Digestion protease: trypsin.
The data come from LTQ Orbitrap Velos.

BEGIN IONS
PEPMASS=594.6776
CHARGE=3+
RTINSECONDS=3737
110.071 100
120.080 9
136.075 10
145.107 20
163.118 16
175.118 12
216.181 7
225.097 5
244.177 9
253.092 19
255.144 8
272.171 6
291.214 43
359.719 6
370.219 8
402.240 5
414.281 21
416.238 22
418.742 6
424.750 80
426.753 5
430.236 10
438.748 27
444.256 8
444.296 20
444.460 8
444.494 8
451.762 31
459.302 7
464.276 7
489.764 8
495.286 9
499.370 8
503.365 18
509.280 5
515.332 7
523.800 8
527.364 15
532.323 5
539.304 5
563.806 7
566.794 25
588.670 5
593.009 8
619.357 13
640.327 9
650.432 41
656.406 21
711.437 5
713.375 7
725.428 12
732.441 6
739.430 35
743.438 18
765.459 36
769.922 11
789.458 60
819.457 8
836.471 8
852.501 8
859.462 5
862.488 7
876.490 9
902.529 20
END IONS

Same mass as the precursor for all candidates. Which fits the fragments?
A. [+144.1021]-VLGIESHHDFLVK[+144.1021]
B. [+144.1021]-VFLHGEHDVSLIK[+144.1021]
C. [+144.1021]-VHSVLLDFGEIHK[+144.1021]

Option A, [+144.1021]-VLGIESHHDFLVK[+144.1021]. Matched ions (b and y): 16 for A, 3 for B and 3 for C.

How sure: 0.99
Peaks accounted for: 291.214: y1, 503.365: y3, 650.432: y4, 765.459: y5, 451.762: y6++, 563.806: y8++, 713.375: y11++, 769.922: y12++, 244.177: b1, 414.281: b3, 527.364: b4, 656.406: b5, 743.438: b6, 509.280: b8++, 566.794: b9++, 640.327: b10++, 725.428: b6-H2O, 862.488: b7-H2O, 216.181: a1, 499.370: a4, 588.670: parent-H2O+++, 225.097: internal SH, 253.092: internal HD, 110.071: imm(H), 120.080: imm(F), 145.107: whole tag